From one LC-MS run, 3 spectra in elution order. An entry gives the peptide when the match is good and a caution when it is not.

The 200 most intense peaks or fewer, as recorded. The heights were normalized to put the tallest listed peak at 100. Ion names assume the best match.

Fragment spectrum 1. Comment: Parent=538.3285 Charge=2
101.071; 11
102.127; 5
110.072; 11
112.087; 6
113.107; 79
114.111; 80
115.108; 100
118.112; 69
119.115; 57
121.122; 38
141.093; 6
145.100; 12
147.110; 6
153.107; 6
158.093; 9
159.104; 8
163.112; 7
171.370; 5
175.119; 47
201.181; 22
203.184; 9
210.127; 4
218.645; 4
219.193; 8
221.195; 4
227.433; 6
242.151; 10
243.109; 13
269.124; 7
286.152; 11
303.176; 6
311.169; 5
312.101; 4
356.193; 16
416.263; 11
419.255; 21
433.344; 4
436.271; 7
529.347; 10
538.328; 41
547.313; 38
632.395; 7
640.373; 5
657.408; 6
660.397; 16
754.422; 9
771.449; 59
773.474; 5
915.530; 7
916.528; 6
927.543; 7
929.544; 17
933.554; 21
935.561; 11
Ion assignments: {"112.087": "immonium R-17", "113.107": "reporter", "114.111": "reporter", "115.108": "reporter", "118.112": "reporter", "119.115": "reporter", "121.122": "reporter", "158.093": "y1-17", "175.119": "y1", "242.151": "internal AGL", "286.152": "y3-17", "303.176": "y3", "416.263": "y4", "419.255": "b2", "529.347": "y5", "538.328": "p^2", "547.313": "b4", "640.373": "y7-17", "657.408": "y7", "660.397": "b5", "773.474": "b6"}
Sequences that fit:
- (itraq8)-GGAGLLAGR (confidence 75%)
- something unlisted (confidence 25%)

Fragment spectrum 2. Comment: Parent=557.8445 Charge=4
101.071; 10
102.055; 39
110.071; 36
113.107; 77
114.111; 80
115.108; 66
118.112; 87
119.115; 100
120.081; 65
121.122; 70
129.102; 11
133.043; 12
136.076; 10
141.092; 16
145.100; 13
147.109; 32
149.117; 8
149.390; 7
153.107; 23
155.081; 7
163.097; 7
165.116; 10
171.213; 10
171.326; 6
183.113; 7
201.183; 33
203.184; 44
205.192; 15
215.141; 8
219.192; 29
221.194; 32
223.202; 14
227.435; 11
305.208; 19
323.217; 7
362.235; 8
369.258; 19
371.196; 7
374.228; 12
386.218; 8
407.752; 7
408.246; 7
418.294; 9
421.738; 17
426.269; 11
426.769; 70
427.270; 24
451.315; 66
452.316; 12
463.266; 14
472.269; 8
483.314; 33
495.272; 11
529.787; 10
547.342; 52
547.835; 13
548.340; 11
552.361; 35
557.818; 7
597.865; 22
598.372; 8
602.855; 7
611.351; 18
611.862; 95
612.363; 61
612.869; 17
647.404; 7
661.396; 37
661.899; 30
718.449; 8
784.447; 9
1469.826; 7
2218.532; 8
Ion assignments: {"101.071": "immonium Q", "102.055": "immonium E", "113.107": "reporter", "114.111": "reporter", "115.108": "reporter", "118.112": "reporter", "119.115": "reporter", "121.122": "reporter", "305.208": "whole tag", "369.258": "b1^2", "426.769": "b2^2", "427.270": "b2^2 isotope", "451.315": "y1", "452.316": "y1 isotope", "483.314": "b3^2", "547.342": "b4^2", "552.361": "y2", "602.855": "b5-18^2", "611.862": "b5^2", "612.363": "b5^2 isotope", "612.869": "b5^2 2nd isotope", "661.396": "b6^2", "661.899": "b6^2 isotope"}
Sequences that fit:
- (itraq8)-K(itraq8)DLQEVIELTK(itraq8) (confidence 98%)
Calculated mass: 2227.3556 Da
Backbone bonds with an ion: 8 of 10
Organism: Capra hircus
Order not fixed by the main ion series: I7-L9

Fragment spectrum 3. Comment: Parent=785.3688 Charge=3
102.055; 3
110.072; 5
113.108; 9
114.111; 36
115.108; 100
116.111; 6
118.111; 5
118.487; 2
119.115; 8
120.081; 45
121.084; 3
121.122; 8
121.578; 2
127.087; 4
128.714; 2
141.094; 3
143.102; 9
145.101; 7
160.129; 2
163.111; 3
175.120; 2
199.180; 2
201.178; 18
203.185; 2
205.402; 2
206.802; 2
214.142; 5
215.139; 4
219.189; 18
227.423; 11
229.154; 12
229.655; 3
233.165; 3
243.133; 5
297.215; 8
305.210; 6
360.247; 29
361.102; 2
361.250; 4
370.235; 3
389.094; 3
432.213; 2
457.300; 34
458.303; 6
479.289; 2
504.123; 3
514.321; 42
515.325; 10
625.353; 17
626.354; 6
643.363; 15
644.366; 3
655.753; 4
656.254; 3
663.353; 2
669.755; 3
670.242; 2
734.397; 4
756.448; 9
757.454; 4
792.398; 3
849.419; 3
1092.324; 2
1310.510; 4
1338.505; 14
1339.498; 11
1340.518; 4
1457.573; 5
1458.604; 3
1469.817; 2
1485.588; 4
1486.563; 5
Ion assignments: nothing assigned
Sequences that fit: none found

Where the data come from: The sample is from Capra hircus. Sample conditions: strain: Anhui white goat; material: ovary; itraq mix: prepubertal and pubertal ovaries. Digestion enzyme: trypsin. Measured on Q Exactive HF.